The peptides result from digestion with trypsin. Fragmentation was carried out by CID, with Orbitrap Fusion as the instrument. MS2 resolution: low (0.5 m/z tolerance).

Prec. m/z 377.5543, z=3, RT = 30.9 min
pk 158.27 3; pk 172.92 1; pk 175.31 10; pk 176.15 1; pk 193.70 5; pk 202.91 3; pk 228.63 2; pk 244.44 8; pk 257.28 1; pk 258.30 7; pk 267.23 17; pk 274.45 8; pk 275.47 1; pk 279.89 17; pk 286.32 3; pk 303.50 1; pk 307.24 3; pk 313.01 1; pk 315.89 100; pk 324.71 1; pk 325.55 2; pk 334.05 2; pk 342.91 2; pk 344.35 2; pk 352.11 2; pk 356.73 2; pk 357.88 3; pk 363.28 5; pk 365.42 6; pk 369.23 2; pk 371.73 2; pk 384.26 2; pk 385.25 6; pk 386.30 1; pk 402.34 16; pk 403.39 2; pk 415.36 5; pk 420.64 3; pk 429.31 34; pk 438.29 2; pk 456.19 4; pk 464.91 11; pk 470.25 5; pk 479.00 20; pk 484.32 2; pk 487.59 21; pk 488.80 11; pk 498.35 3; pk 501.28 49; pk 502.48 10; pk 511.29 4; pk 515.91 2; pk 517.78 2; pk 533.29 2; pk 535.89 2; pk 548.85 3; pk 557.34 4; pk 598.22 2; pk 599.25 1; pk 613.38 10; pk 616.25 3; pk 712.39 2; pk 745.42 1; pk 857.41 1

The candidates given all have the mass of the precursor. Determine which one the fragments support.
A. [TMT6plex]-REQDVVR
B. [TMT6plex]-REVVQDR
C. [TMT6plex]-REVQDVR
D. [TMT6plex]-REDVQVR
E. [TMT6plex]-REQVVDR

It is D, [TMT6plex]-REDVQVR. Matched b and y ions per candidate: 11 for A, 9 for B, 12 for C, 14 for D and 9 for E.

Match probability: 0.99
Matched peaks: y1-NH3 158.27, y1 175.31, b1 2+ 193.70, b2 2+ 258.30, y2 274.45, b3 2+ 315.89, b4 2+ 365.42, y3-H2O 384.26, y3 402.34, y3 isotope 403.39, b5 2+ 429.31, b6 2+ 479.00, a2 487.59, b2-NH3 498.35, y4 501.28, b3-NH3 613.38